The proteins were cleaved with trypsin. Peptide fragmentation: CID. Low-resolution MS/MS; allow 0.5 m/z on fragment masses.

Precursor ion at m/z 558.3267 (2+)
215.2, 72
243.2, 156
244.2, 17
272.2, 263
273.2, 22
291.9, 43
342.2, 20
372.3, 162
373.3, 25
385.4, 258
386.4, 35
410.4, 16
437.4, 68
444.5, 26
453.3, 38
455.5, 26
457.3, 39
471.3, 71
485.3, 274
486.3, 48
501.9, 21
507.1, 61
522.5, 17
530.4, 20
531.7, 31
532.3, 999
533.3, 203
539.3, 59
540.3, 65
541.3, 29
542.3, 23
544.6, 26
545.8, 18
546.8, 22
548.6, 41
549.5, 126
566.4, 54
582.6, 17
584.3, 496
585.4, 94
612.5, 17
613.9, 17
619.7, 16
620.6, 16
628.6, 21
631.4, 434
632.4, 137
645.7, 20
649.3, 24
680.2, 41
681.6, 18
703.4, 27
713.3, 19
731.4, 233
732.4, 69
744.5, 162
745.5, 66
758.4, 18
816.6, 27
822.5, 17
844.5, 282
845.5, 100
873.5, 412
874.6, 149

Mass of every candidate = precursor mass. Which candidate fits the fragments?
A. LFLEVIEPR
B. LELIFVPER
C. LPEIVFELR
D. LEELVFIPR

Candidate D: LEELVFIPR.

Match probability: 99%
Identified fragments: 215.2 [a2], 243.2 [b2], 272.2 [y2], 372.3 [b3], 373.3 [b3 isotope], 385.4 [y3], 386.4 [y3 isotope], 437.4 [y7++], 457.3 [a4], 485.3 [b4], 486.3 [b4 isotope], 501.9 [y8++], 532.3 [y4], 533.3 [y4 isotope], 549.5 [parent-H2O++], 566.4 [b5-H2O], 584.3 [b5], 585.4 [b5 isotope], 631.4 [y5], 632.4 [y5 isotope], 703.4 [a6], 731.4 [b6], 732.4 [b6 isotope], 744.5 [y6], 745.5 [y6 isotope], 844.5 [b7], 845.5 [b7 isotope], 873.5 [y7], 874.6 [y7 isotope]